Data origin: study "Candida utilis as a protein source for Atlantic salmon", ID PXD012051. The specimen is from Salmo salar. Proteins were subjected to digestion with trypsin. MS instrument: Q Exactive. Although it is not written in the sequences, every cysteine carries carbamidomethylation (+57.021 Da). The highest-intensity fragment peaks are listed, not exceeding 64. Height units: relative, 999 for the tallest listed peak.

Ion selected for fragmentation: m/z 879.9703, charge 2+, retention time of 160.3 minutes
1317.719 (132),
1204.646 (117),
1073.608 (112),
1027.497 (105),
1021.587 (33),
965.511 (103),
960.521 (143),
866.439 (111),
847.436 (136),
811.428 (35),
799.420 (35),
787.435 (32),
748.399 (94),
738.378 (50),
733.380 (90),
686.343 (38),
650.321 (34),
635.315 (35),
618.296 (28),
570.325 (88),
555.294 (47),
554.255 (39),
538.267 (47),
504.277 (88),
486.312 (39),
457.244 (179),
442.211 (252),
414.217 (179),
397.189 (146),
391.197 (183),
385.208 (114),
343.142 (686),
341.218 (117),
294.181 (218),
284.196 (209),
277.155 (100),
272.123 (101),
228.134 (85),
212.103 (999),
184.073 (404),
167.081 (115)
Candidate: PNMVLMLLNYLYFK - 0.99
Modifications: none | Matched intensity: 67% | Backbone bonds with an ion: 10 of 13 | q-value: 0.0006 | Species: Salmo salar | Specificity: one end was not made by the enzyme
Peak identities: 294.18: y2+, 457.24: y3+, 570.33: y4+, 847.44: y6+, 960.52: y7+, 1073.61: y8+, 1204.65: y9+, 1317.72: y10+, 212.10: b2+, 343.14: b3+, 442.21: b4+, 555.29: b5+, 686.34: b6+, 799.42: b7+, 277.16: y2-NH3+, 538.27: b5-NH3+, 414.22: a4+, 228.13: int(LN), 341.22: int(LLN), 391.20: int(LNY), 504.28: int(LLNY)